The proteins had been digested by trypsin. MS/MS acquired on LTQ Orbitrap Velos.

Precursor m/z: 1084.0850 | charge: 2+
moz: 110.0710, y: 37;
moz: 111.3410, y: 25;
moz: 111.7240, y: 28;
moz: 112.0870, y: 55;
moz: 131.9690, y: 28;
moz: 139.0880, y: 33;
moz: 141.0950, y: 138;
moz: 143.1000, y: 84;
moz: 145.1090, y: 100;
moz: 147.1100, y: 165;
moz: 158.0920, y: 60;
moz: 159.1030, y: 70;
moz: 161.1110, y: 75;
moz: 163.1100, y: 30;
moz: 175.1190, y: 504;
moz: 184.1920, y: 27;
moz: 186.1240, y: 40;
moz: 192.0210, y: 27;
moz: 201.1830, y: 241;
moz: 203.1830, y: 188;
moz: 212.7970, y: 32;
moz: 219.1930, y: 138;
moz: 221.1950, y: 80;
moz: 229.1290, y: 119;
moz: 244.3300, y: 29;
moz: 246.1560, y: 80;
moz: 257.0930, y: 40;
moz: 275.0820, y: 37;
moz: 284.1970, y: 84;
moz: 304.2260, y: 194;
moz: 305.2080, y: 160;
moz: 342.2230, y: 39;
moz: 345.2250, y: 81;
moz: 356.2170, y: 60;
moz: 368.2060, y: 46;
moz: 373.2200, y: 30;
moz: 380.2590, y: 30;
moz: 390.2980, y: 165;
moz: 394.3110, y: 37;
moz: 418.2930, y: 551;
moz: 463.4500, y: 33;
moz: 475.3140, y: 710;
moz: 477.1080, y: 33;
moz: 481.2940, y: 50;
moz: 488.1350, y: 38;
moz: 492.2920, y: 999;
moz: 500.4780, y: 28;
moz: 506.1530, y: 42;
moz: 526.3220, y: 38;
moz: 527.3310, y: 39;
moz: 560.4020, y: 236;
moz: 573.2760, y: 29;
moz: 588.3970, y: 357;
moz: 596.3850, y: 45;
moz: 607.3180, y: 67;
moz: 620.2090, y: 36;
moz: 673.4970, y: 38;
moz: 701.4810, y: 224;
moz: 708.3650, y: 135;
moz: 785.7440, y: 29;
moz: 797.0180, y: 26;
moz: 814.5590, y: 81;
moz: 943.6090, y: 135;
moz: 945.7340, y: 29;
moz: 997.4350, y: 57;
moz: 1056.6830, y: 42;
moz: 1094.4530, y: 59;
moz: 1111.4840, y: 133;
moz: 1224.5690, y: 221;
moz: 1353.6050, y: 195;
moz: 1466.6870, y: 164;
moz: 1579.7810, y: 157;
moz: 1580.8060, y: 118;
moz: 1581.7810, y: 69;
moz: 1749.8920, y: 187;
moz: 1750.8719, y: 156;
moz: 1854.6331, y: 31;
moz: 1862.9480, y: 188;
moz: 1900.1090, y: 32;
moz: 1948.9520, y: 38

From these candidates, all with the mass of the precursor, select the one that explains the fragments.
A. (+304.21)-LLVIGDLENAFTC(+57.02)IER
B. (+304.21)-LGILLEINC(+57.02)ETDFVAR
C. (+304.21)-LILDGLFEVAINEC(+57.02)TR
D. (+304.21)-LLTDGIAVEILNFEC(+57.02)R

Selected: B, (+304.21)-LGILLEINC(+57.02)ETDFVAR.

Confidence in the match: confident, 99%
Peak assignments: imm R-NH3 (112.09), y1-NH3 (158.09), y1 (175.12), y2-NH3 (229.13), y2 (246.16), int(NC(+57.02)) (275.08), int(GIL) (284.20), y3 (345.23), int(LLE) (356.22), a1 (390.30), b1 (418.29), b2 (475.31), y4 (492.29), int(C(+57.02)ETD) (506.15), a3 (560.40), b3 (588.40), y5 (607.32), b4 (701.48), y6 (708.37), b5 (814.56), b6 (943.61), y8 (997.44), b7 (1056.68), y9-NH3 (1094.45), y9 (1111.48), y10 (1224.57), y11 (1353.61), y12 (1466.69), y13 (1579.78), y15 (1749.89)